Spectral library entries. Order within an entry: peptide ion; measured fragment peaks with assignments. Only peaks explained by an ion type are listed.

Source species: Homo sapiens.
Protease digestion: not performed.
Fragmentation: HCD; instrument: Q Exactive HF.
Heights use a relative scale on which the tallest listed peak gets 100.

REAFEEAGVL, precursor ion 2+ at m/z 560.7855
84.045 3 immonium E-H2O
86.097 36 immonium L/I
102.056 7 immonium E
120.081 10 immonium F
129.103 20 internal GV-CO
132.102 33 y1
157.097 6 internal GV
173.093 2 internal EA-CO
201.087 2 internal EA
228.134 2 internal AGV
231.171 6 y2
241.082 3 internal EE-H2O
259.093 2 internal EE
317.153 2 b5^2
372.670 2 b6-H2O^2
381.675 9 b6^2
417.193 6 b7^2
445.704 2 b8^2
504.257 5 b4
633.300 9 b5
734.349 2 a6
744.333 4 b6-H2O
762.342 21 b6
805.385 3 a7
833.379 9 b7
862.403 6 a8
872.388 2 b8-H2O
890.401 100 b8
961.475 13 a9
989.469 16 b9
Reliability: 99%

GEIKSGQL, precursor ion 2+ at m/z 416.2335
84.045 24 immonium E-H2O
84.081 23 immonium K-NH3
86.097 100 immonium L/I
101.071 10 immonium Q
102.056 48 immonium E
132.102 50 y1
159.077 73 a2
187.072 55 b2
242.150 7 y2-H2O
243.134 22 y2-NH3
258.145 5 b5^2
273.120 9 internal SGQ
300.155 8 b3
387.187 10 y4-NH3
401.215 6 internal KSGQ
514.298 6 y5-H2O
515.283 19 b5
532.310 17 y5
628.368 11 y6-NH3
645.393 18 y6
Reliability: 90%